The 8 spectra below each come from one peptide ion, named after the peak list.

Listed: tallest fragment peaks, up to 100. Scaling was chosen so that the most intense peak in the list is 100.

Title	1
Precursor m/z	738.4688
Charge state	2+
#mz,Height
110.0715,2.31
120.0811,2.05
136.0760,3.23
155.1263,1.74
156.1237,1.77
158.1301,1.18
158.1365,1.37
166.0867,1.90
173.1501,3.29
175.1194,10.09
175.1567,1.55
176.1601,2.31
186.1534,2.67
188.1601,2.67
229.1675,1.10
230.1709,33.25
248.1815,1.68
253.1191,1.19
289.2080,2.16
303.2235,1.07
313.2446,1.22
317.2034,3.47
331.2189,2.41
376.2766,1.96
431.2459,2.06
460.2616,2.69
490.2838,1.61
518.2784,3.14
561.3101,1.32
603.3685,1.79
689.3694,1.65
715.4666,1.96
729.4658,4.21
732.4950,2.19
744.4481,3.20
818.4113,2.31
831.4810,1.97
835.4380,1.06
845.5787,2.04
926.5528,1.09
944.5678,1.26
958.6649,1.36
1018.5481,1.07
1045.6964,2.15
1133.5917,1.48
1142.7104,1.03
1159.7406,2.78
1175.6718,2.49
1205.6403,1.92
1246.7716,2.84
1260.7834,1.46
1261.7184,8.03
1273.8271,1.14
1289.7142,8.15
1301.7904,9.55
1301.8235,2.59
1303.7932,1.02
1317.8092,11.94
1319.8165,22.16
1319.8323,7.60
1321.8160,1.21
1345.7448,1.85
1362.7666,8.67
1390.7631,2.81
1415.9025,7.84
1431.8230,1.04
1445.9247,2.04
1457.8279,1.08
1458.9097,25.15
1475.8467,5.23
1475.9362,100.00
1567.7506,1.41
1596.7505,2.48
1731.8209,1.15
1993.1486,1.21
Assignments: {"175.1194": "y1 +R", "732.4950": "y4 +SIK(+229.16)", "845.5787": "y5 +I", "958.6649": "y6 +L", "1045.6964": "y7 +S", "1159.7406": "y8 +N", "317.2034": "b1 +(+229.16)-S", "431.2459": "b2 +N", "518.2784": "b3 +S", "744.4481": "b5 +LI", "831.4810": "b6 +S", "944.5678": "b7 +I", "1301.8235": "b8 +K(+229.16)", "715.4666": "y4-NH3", "1142.7104": "y8-NH3", "926.5528": "b7-H2O", "289.2080": "a1", "490.2838": "a3", "1273.8271": "a8", "729.4658": "prec-H2O 2+", "1475.9362": "prec", "230.1709": "intact tag"}
Interpretation: (+229.16)-SNSLISIK(+229.16)R
ID confidence: good, 90%
Modifications: a TMT 6/10/11-plex tag on the N-terminus and a TMT 6/10/11-plex tag on K8
Error: -0.4 ppm
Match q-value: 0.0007
Organism: Homo sapiens

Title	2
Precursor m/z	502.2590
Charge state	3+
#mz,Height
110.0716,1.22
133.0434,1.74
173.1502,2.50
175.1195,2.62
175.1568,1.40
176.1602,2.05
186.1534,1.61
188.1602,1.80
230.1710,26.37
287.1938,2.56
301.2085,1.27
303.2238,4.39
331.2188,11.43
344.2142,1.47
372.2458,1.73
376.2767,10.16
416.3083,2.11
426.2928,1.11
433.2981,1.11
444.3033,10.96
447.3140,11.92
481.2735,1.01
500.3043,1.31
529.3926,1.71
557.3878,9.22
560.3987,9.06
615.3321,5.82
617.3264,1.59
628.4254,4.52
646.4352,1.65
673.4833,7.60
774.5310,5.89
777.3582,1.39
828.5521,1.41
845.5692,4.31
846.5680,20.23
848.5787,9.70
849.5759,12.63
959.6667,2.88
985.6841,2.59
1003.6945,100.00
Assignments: {"175.1195": "y1 +R", "617.3264": "y5", "777.3582": "y6 +C(+57.02)", "301.2085": "b1 +(+229.16)-A", "372.2458": "b2 +A", "500.3043": "b3 +Q", "615.3321": "b4 +D", "133.0434": "imm C(cam)", "230.1710": "intact tag"}
Interpretation: (+229.16)-AAQDLC(+57.02)EEALR
ID confidence: good, 90%
Modifications: a TMT 6/10/11-plex tag on the N-terminus and carbamidomethylation on C6
Error: -0.2 ppm
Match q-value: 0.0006
Organism: Homo sapiens

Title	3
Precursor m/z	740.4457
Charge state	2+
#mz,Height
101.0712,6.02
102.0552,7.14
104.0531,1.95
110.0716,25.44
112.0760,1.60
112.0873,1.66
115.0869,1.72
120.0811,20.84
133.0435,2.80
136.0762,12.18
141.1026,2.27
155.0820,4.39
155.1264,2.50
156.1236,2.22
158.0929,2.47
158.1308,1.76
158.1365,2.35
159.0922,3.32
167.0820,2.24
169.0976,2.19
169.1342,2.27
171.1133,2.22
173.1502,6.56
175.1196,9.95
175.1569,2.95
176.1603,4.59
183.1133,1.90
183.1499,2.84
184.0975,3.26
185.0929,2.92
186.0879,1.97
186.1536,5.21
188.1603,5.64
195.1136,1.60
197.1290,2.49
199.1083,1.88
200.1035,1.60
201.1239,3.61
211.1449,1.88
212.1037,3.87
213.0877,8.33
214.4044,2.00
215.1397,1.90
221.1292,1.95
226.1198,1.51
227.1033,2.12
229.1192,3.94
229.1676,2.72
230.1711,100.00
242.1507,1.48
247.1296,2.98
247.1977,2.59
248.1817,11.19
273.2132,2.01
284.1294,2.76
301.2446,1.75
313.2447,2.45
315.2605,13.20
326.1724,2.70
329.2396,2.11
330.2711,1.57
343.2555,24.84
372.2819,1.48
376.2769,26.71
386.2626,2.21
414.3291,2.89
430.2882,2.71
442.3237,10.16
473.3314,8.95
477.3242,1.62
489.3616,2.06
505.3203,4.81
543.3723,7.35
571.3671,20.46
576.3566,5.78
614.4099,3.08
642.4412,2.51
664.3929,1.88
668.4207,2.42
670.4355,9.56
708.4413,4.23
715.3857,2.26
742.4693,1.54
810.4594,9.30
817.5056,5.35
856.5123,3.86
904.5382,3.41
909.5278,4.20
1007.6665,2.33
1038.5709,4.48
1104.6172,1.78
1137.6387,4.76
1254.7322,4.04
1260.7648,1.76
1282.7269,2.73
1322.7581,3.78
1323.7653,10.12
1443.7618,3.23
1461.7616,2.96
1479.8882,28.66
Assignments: {"376.2769": "y1 +K(+229.16)", "505.3203": "y2 +E", "576.3566": "y3 +A", "810.4594": "y5 +FS", "909.5278": "y6 +V", "1038.5709": "y7 +E", "1137.6387": "y8 +V", "343.2555": "b1 +(+229.16)-L", "442.3237": "b2 +V", "571.3671": "b3 +E", "670.4355": "b4 +V", "817.5056": "b5 +F", "904.5382": "b6 +S", "1104.6172": "b8 +AE", "315.2605": "a1", "414.3291": "a2", "543.3723": "a3", "642.4412": "a4", "1479.8882": "prec", "102.0552": "imm E", "120.0811": "imm F", "230.1711": "intact tag"}
Interpretation: (+229.16)-LVEVFSAEK(+229.16)
ID confidence: firm, 99%
Modifications: a TMT 6/10/11-plex tag on the N-terminus and a TMT 6/10/11-plex tag on K9
Error: +1.2 ppm
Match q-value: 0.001
Organism: Homo sapiens

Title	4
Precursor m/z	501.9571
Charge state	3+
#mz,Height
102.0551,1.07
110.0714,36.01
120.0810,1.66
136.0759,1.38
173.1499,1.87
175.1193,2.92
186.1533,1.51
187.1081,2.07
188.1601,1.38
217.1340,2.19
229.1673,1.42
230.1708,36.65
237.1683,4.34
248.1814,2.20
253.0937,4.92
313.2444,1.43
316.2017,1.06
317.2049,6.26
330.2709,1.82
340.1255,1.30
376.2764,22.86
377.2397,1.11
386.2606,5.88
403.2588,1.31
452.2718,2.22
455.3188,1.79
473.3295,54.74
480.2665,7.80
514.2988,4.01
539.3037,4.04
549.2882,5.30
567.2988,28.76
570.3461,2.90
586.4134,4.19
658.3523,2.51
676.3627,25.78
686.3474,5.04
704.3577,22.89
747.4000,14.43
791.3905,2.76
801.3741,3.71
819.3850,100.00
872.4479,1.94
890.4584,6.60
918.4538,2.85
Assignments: {"376.2764": "y1 +K(+229.16)", "473.3295": "y2 +P", "237.1683": "y2 2+", "586.4134": "y3 +L", "317.2049": "b1 +(+229.16)-S", "480.2665": "b2 +Y", "567.2988": "b3 +S", "704.3577": "b4 +H", "819.3850": "b5 +D", "918.4538": "b6 +V", "455.3188": "y2-H2O", "549.2882": "b3-H2O", "686.3474": "b4-H2O", "801.3741": "b5-H2O", "452.2718": "a2", "539.3037": "a3", "676.3627": "a4", "791.3905": "a5", "890.4584": "a6", "253.0937": "HD internal", "340.1255": "SHD internal", "110.0714": "imm H", "136.0759": "imm Y", "230.1708": "intact tag"}
Interpretation: (+229.16)-SYSHDVLPK(+229.16)
ID confidence: firm, 99%
Modifications: a TMT 6/10/11-plex tag on the N-terminus and a TMT 6/10/11-plex tag on K9
Error: -0.3 ppm
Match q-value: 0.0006
Organism: Homo sapiens

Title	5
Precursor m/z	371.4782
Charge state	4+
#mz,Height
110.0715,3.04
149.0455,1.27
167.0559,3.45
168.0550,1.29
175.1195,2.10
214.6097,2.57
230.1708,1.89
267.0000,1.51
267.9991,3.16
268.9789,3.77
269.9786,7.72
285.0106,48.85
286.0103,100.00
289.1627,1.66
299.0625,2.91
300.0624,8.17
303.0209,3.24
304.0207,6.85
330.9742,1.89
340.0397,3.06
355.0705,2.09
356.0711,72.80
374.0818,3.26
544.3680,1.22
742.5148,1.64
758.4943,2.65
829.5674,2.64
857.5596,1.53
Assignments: {"175.1195": "y1 +R", "289.1627": "y3 +GG", "758.4943": "b3 +(+229.16)-NGK(+229.16)", "857.5596": "b4 +V", "829.5674": "a4", "110.0715": "imm H", "230.1708": "intact tag"}
Interpretation: (+229.16)-NGK(+229.16)VVTHGGR
ID confidence: good, 90%
Modifications: a TMT 6/10/11-plex tag on the N-terminus and a TMT 6/10/11-plex tag on K3
Error: +0.3 ppm
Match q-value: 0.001
Organism: Homo sapiens

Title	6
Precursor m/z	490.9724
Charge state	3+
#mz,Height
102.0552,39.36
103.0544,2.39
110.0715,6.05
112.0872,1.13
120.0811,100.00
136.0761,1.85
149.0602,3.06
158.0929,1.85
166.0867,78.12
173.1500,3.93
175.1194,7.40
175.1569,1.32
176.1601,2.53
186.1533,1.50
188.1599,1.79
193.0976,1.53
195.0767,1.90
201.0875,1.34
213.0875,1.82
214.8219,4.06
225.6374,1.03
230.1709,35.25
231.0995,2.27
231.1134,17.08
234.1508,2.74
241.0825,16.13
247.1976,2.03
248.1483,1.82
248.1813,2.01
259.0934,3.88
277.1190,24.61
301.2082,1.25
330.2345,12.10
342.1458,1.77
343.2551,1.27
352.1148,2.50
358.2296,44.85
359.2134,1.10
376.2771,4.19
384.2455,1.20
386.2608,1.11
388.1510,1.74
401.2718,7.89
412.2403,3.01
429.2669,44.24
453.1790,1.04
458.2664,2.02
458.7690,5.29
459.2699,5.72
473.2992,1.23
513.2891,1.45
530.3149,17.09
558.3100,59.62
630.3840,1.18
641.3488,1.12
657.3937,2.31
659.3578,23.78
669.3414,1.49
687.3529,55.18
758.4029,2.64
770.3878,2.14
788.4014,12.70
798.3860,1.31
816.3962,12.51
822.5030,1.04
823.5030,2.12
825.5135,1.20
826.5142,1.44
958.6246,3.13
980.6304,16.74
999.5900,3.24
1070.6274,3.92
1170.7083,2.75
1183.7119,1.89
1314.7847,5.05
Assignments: {"175.1194": "y1 +R", "958.6246": "y6", "1170.7083": "y8 +PD", "301.2082": "b1 +(+229.16)-A", "513.2891": "b3 +PD", "999.5900": "b5 +K(+229.16)E", "1070.6274": "b6 +A", "1183.7119": "b7 +I", "158.0929": "y1-NH3", "102.0552": "imm E", "112.0872": "imm R-NH3", "230.1709": "intact tag"}
Interpretation: (+229.16)-APDK(+229.16)EAILR
ID confidence: good, 90%
Modifications: a TMT 6/10/11-plex tag on the N-terminus and a TMT 6/10/11-plex tag on K4
Error: -1.2 ppm
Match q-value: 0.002
Organism: Homo sapiens

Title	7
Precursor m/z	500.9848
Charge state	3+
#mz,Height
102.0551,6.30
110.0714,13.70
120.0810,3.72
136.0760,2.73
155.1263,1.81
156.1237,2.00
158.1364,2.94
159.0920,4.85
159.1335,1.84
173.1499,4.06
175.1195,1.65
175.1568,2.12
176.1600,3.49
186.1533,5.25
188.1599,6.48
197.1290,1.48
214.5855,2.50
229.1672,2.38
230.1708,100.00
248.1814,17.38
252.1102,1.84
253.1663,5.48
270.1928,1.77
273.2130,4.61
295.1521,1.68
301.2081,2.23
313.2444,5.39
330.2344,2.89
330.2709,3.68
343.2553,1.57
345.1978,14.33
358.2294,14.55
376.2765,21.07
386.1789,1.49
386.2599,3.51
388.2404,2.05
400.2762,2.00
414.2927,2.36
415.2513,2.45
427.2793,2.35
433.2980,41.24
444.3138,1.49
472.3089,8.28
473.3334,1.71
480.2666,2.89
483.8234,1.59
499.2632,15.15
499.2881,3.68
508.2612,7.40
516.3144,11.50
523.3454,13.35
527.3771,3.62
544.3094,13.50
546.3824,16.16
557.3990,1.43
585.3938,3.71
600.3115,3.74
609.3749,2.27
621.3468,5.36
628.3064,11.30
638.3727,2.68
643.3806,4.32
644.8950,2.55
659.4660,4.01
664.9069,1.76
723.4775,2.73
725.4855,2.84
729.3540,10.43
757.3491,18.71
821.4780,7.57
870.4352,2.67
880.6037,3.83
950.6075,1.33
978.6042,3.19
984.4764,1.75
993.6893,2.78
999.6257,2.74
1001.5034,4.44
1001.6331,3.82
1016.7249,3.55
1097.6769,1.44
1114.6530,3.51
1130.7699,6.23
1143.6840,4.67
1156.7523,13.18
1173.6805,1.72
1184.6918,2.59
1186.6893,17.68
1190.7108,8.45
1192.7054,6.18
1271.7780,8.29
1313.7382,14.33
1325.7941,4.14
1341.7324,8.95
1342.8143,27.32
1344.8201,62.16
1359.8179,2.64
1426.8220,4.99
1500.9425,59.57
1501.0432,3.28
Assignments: {"376.2765": "y1 +K(+229.16)", "433.2980": "y2 +G", "546.3824": "y3 +L", "659.4660": "y4 +I", "330.2344": "y4 2+", "1156.7523": "y9", "345.1978": "b1 +(+229.16)-D", "1500.9425": "prec", "230.1708": "intact tag"}
Interpretation: (+229.16)-DDIVVAILGK(+229.16)
ID confidence: good, 90%
Modifications: a TMT 6/10/11-plex tag on the N-terminus and a TMT 6/10/11-plex tag on K10
Error: -0.2 ppm
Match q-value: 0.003
Organism: Homo sapiens

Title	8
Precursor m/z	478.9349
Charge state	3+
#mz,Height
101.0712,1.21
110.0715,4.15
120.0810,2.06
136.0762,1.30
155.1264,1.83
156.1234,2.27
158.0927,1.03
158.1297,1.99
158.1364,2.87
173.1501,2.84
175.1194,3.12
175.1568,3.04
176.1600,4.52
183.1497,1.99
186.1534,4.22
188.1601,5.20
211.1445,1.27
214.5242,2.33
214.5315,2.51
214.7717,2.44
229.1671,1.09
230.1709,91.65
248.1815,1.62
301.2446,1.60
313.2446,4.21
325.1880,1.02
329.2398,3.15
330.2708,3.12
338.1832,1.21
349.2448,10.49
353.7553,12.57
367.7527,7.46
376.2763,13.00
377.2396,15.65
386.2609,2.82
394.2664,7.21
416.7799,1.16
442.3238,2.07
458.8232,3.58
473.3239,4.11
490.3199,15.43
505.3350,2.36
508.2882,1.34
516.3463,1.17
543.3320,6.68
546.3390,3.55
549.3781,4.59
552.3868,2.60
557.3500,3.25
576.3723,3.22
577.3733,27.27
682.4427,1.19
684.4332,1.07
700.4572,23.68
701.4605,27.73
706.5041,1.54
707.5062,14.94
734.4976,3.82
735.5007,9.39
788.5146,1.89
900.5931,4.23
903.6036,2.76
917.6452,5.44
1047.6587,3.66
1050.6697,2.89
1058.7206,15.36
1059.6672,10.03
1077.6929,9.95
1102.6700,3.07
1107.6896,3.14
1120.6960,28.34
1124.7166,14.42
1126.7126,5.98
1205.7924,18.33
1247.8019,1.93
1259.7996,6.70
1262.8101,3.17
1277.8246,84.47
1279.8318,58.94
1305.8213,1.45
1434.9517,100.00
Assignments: {"175.1194": "y1 +R", "338.1832": "y2 +Y", "508.2882": "y4 +GL", "329.2398": "b1 +(+229.16)-V", "442.3238": "b2 +I", "557.3500": "b3 +D", "158.0927": "y1-NH3", "301.2446": "a1", "101.0712": "imm Q", "136.0762": "imm Y", "230.1709": "intact tag"}
Interpretation: (+229.16)-VIDQQNGLYR
ID confidence: good, 90%
Modifications: a TMT 6/10/11-plex tag on the N-terminus
Error: -0.1 ppm
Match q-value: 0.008
Organism: Homo sapiens

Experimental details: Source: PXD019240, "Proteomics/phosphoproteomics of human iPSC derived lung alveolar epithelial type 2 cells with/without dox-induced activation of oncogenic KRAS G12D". Species of origin: Homo sapiens. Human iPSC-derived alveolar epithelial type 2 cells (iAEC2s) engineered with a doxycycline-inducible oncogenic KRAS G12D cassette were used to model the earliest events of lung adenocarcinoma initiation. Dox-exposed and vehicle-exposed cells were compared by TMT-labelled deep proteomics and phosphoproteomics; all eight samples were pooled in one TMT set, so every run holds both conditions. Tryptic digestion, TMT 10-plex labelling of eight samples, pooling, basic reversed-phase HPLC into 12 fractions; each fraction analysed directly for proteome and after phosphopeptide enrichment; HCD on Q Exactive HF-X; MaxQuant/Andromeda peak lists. Protein cleavage by trypsin. Spectra from Q Exactive HF-X. Fragment peaks have been charge-reduced to 1+ wherever their charge could be determined.